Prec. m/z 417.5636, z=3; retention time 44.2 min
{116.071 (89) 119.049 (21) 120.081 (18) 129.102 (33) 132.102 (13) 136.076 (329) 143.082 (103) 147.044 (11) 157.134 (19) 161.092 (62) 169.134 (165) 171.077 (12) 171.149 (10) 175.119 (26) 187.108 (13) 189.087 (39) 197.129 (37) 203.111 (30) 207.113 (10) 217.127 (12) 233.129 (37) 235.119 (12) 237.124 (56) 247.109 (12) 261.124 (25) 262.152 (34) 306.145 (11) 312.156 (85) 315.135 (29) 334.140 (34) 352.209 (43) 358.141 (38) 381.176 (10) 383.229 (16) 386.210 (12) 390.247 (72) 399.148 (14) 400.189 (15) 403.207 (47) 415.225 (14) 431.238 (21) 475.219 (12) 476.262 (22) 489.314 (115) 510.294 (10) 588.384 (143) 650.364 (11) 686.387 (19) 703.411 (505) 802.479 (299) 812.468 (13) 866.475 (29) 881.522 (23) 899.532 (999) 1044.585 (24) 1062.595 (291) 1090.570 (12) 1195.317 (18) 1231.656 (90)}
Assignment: STYPVDVVKSR
Conf.: 0.99
Lower-ranked matches: none close
Modifications: none | Molecular formula: C55H91N15O18 | Calculated monoisotopic mass: 1249.6667 Da | Error: +1.9 ppm | Matched intensity: 80% | Bonds covered: 9 of 10 | Protein's organism: Homo sapiens | Observed mass: 1249.669 Da | Residues whose order the peaks leave open: S1-T2
Fragment annotation:
Imm-Y	136.076
a2	161.092
PV-CO internal	169.134
b2-H2O	171.077
y1	175.119
b2	189.087
PV internal	197.129
YP-CO internal	233.129
YP internal	261.124
y2	262.152
PVD internal	312.156
b3-H2O	334.140
y6^2	352.209
y3	390.247
YPVD internal	475.219
y4	489.314
PVDVV internal	510.294
y5	588.384
y6-NH3	686.387
y6	703.411
y7	802.479
y8-H2O	881.522
y8	899.532
y9-H2O	1044.585
y9	1062.595

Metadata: Taxonomy: Homo sapiens. The sample: material: primary tumor tissue (colon); clinical group: colorectal adenocarcinoma; extract: HLA class I peptides (W6/32 immunoprecipitation). The peptides went into the measurement without being digested by a protease. MS/MS acquired on Orbitrap Ascend.